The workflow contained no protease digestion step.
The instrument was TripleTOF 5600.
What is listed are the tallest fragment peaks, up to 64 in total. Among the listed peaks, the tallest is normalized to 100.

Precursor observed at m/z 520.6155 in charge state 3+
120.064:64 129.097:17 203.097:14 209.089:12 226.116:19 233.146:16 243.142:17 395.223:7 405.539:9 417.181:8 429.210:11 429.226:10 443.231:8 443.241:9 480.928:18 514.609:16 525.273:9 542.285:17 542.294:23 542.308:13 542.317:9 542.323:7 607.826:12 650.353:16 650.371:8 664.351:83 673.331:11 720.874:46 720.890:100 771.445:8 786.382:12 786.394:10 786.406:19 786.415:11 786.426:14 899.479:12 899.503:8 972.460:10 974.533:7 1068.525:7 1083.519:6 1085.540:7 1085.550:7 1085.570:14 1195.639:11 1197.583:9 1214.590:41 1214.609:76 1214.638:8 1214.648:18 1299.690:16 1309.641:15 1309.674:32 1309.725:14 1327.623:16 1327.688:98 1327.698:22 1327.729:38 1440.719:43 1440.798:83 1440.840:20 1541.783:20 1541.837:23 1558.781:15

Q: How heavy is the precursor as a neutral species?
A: 1558.825 Da. Working: subtract the proton mass 1.00728 from the m/z, then multiply by 3.

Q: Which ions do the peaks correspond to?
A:
  120.064 y1
  233.146 y2
  243.142 b2
  429.210 b4
  542.294 b5
  771.445 b7
  1085.550 b10
  1214.609 b11
  607.826 b11 2+
  1327.688 b12
  664.351 b12 2+
  1440.798 b13
  720.890 b13 2+
  1299.690 y12-H2O
  650.353 y12-H2O 2+
  226.116 b2-NH3
  525.273 b5-NH3
  1068.525 b10-NH3
  1197.583 b11-NH3
  1309.674 b12-H2O
  514.609 prec-H2O 3+

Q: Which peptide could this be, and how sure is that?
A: NKGEIKTEGQELIT
Confidence: 99%
Runners-up: nothing close

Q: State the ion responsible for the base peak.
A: The signal at m/z 720.890 corresponds to b13 2+, namely the first 13 residues (NKGEIKTEGQELI), charge 2+.